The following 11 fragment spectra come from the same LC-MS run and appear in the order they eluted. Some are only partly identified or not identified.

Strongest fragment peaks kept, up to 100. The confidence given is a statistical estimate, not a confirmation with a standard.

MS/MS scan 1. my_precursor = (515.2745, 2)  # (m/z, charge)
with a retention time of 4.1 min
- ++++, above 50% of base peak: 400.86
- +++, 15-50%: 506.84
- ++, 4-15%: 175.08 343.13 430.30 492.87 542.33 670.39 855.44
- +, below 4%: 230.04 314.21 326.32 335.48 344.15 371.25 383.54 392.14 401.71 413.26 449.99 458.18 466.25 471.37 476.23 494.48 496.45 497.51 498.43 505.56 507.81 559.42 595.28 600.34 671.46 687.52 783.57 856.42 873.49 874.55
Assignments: 175.08 [y1 +R] | 430.30 [y3 +VR] | 400.86 [y6++ +IQE] | 458.18 [y7++ +D] | 230.04 [b2 +ND] | 343.13 [b3 +I] | 471.37 [b4 +Q] | 600.34 [b5 +E] | 855.44 [b7 +VR] | 413.26 [y3-NH3] | 542.33 [y4-NH3] | 670.39 [y5-NH3] | 671.46 [y5-NH3 M+1] | 856.42 [b7 M+1]
Proposed peptide: NDIQEVRR
Conf.: strong

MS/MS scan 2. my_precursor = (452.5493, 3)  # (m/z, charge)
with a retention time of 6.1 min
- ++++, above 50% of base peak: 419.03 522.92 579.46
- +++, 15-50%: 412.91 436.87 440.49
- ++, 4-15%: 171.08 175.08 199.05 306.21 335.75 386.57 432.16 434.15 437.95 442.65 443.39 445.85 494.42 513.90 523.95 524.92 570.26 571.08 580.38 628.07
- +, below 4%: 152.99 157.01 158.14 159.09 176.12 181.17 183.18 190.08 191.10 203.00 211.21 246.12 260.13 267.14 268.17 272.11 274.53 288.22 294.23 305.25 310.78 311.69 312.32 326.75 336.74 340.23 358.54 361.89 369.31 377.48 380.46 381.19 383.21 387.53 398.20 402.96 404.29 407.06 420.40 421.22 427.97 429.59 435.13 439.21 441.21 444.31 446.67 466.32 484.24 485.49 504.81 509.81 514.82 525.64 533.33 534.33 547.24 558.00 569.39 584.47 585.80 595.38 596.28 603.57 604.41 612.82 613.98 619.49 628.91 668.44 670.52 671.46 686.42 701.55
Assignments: nothing assigned
Proposed peptide: unknown

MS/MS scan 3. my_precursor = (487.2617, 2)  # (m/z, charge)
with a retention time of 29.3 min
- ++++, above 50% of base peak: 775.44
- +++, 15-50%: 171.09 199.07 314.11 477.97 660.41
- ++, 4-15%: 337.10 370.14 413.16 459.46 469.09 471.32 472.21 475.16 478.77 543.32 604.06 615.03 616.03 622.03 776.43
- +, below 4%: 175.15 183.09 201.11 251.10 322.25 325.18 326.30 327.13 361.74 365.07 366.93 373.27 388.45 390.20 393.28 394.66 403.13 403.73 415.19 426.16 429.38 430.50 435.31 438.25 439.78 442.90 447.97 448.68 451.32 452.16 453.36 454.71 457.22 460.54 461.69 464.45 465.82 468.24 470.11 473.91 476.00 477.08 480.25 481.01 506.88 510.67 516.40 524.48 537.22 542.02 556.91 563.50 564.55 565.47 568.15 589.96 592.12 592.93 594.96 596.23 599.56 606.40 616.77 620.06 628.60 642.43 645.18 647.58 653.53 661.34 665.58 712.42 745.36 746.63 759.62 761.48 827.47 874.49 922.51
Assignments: 660.41 [y5] | 775.44 [y6 +D] | 874.49 [y7 +V] | 199.07 [b2 +VV] | 314.11 [b3 +D] | 827.47 [b7] | 393.28 [b4-H2O] | 171.09 [a2] | 477.97 [precursor-H2O++] | 661.34 [y5 M+1] | 776.43 [y6 M+1]
Proposed peptide: VVDPMWVK
Conf.: strong

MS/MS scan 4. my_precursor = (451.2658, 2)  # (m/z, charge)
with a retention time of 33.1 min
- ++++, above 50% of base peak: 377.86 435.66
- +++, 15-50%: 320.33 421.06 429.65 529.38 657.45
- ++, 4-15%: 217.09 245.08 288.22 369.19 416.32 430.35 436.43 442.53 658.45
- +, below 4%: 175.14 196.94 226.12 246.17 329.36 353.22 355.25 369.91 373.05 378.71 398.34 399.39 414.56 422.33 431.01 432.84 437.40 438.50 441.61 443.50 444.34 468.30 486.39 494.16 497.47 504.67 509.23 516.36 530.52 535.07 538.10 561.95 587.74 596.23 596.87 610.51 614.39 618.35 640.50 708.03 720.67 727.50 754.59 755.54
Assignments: 175.14 [y1 +R] | 288.22 [y2 +L] | 416.32 [y3 +Q] | 529.38 [y4 +L] | 657.45 [y5 +Q] | 329.36 [y5++] | 754.59 [y6 +P] | 377.86 [y6++] | 245.08 [b2 +FP] | 614.39 [b5 +QLQ] | 217.09 [a2] | 530.52 [y4 M+1] | 658.45 [y5 M+1]
Proposed peptide: FPQLQLR
Conf.: strong

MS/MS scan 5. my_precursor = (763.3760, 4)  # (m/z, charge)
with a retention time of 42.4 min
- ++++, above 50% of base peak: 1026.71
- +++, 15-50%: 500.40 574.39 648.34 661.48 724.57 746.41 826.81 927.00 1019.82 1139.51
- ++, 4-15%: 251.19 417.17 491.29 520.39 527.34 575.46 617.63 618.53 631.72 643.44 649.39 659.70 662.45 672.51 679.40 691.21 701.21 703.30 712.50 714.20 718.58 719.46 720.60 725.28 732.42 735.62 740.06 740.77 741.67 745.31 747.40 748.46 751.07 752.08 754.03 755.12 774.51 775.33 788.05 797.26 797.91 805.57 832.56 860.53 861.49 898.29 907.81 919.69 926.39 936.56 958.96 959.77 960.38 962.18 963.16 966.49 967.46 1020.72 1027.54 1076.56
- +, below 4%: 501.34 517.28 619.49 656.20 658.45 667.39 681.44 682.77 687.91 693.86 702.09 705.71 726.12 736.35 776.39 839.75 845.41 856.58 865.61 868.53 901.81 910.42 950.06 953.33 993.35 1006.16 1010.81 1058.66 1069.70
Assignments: 517.28 [y5] | 574.39 [y6 +G] | 661.48 [y7 +S] | 774.51 [y8 +I] | 898.29 [b16++] | 962.18 [b18++ +GA] | 1026.71 [b19++ +E] | 1139.51 [b21++ +PQ] | 826.81 [b23+++ +IS] | 907.81 [b26+++ +GSV] | 725.28 [b6-H2O] | 500.40 [y10++ or y5-NH3] | 575.46 [y6 M+1] | 662.45 [y7 M+1] | 726.12 [b6-H2O M+1] | 775.33 [y8 M+1]
Proposed peptide: VFVEHMQSDSHPLGVMGAEPQISGSVGVR
Conf.: very strong

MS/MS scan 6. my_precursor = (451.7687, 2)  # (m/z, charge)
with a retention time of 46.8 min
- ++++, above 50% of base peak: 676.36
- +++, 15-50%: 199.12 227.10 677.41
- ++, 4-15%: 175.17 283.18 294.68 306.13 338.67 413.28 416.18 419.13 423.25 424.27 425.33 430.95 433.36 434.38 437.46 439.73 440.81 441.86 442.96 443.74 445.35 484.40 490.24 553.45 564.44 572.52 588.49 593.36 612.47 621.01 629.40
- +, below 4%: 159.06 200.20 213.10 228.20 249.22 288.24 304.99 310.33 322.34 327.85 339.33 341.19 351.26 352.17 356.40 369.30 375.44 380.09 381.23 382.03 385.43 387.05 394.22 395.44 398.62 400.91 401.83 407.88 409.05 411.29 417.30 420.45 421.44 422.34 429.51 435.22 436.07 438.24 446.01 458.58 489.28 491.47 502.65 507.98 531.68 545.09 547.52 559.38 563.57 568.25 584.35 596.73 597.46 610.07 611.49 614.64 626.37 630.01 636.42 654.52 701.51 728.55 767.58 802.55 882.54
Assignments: 175.17 [y1 +R] | 306.13 [y2 +M] | 419.13 [y3 +L] | 490.24 [y4 +A] | 676.36 [y5 +W] | 338.67 [y5++] | 227.10 [b2 +II] | 413.28 [b3 +W] | 484.40 [b4 +A] | 597.46 [b5 +L] | 199.12 [a2] | 677.41 [y5 M+1]
Proposed peptide: IIWALMR
Conf.: strong

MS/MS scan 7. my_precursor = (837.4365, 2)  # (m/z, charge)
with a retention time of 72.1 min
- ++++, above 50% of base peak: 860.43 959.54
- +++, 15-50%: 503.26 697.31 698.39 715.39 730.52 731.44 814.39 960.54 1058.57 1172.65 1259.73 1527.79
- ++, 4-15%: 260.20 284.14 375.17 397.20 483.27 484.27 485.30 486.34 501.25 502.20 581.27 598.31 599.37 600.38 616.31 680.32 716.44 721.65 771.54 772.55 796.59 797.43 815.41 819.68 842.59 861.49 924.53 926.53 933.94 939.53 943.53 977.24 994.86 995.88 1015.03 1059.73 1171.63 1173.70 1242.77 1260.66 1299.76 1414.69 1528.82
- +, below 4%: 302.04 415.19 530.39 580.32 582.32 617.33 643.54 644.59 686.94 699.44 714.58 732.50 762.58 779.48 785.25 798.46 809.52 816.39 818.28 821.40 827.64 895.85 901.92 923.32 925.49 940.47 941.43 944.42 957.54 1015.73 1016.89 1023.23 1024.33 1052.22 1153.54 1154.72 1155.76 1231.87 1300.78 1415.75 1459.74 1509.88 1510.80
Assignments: 260.20 [y2 +IK] | 1259.73 [y12] | 415.19 [b3 +EER] | 698.39 [b6 +GPE] | 797.43 [b7 +V] | 1414.69 [b13] | 1527.79 [b14 +I] | 860.43 [y8-NH3] | 959.54 [y9-NH3] | 1242.77 [y12-NH3] | 397.20 [b3-H2O] | 680.32 [b6-H2O] | 779.48 [b7-H2O] | 1509.88 [b14-H2O] | 1510.80 [b14-NH3] | 699.44 [b6 M+1] | 798.46 [b7 M+1] | 861.49 [y8-NH3 M+1] | 960.54 [y9-NH3 M+1] | 1260.66 [y12 M+1] | 1528.82 [b14 M+1]
Proposed peptide: EERGPEVSSGMRVIK
Conf.: very weak
Alternatives: TWSLRSERHQFAR (very weak)
The fragments do not clearly separate these candidates.

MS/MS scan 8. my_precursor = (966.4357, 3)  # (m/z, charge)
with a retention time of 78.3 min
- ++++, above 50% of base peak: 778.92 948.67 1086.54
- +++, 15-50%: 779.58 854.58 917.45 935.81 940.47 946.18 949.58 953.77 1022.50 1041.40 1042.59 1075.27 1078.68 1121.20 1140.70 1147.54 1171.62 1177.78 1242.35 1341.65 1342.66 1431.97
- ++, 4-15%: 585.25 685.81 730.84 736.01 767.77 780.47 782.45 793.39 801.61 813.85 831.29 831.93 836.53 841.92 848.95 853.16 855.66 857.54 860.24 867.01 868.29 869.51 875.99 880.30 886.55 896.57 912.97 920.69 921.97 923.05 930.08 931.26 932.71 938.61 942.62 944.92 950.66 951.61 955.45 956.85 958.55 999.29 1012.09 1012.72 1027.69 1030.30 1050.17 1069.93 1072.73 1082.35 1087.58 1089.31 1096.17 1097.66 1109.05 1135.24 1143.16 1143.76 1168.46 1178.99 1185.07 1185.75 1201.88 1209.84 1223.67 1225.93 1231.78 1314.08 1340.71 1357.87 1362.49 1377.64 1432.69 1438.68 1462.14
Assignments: 1362.49 [y12] | 778.92 [y14++ +PP] | 1022.50 [y18++] | 1096.17 [y19++ +F] | 1177.78 [y20++ +Y] | 1242.35 [y21++ +E] | 854.58 [b6] | 955.45 [b7 +T] | 1341.65 [b10 +EEQ] | 1438.68 [b11 +P] | 1231.78 [b20++] | 855.66 [b6 M+1] | 1342.66 [b10 M+1]
Proposed peptide: DWIEYFTEEQPPPVEEC(cam)NVVMGTK
Conf.: weak

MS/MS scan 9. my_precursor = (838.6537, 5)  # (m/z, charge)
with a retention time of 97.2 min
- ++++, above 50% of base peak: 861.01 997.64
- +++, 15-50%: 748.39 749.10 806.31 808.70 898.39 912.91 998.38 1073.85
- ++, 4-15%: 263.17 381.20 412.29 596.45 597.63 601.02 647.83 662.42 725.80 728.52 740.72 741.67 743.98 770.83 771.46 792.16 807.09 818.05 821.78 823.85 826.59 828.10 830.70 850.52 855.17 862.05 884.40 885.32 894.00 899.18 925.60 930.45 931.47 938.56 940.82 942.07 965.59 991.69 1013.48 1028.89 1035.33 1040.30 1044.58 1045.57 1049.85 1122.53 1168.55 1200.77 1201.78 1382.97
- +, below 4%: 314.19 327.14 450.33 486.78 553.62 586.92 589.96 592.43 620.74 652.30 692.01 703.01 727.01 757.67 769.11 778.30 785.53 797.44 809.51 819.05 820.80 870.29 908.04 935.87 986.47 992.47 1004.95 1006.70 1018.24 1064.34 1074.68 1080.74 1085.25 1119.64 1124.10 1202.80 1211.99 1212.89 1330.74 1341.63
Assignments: 770.83 [y19+++] | 808.70 [y20+++ +L] | 898.39 [y23+++ +LGV] | 997.64 [y26+++ +PSL] | 1035.33 [y27+++ +L] | 1122.53 [y29+++ +FD] | 412.29 [b4] | 596.45 [b6 +LA] | 1200.77 [b11] | 601.02 [b11++] | 806.31 [b15++] | 884.40 [b17++ or b24-H2O+++] | 1201.78 [b11 M+1]
Proposed peptide: RVGVLANDFDLPSLLGVLQC(cam)YTVHDLTPFHLEPLAIR
Conf.: weak

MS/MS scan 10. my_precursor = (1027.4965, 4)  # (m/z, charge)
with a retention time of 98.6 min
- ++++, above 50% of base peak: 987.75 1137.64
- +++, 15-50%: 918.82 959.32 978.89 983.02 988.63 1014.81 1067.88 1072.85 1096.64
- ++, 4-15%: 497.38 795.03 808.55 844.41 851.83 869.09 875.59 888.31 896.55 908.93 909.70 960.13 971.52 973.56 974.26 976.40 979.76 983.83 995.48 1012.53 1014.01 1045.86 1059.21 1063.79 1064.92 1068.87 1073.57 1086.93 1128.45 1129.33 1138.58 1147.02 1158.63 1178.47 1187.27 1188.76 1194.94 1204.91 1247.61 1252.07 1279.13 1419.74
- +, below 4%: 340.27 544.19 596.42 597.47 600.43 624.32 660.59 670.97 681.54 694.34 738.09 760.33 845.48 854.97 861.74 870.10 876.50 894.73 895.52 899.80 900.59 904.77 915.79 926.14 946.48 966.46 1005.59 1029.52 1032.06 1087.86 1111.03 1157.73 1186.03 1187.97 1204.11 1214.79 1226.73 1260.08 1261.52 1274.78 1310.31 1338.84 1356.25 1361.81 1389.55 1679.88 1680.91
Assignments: 497.38 [y4] | 596.42 [y5 +V] | 1157.73 [y10] | 987.75 [y18++] | 1072.85 [y20++ +VA] | 1260.08 [y23++ +FVE] | 760.33 [b6] | 1067.88 [b18++] | 1014.01 [y19-H2O++] | 1063.79 [y20-H2O++] | 908.93 [y16++ or b15-H2O++] | 959.32 [y17++ or y26-H2O+++] | 978.89 [y18-H2O++ or y18-NH3++] | 1128.45 [y21-H2O++ or y21-NH3++]
Proposed peptide: YTNHMIDPLEFLNFVEVAGTNSNDIDELFATVQHGR
Conf.: strong

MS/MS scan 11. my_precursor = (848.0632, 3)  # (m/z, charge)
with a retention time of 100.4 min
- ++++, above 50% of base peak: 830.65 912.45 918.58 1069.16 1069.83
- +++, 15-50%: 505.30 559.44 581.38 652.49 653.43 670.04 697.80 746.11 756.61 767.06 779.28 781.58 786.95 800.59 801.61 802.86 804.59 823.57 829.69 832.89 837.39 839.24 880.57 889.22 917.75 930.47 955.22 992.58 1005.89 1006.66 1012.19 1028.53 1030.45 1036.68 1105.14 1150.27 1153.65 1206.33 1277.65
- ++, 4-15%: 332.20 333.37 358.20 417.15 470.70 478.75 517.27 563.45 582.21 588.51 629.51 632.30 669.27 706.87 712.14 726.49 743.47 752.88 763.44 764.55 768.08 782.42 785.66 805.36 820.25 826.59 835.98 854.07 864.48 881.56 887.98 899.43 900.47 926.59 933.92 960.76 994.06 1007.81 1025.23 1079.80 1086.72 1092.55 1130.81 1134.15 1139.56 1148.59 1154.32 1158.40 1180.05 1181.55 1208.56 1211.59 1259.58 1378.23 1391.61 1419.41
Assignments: nothing assigned
Proposed peptide: unknown

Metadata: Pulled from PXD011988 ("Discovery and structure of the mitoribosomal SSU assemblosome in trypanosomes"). Organism(s): Trypanosoma brucei brucei TREU927. The digestion used trypsin. Instrument for these spectra: LTQ Orbitrap Elite. The fragment scans are low resolution (about ±0.5 m/z).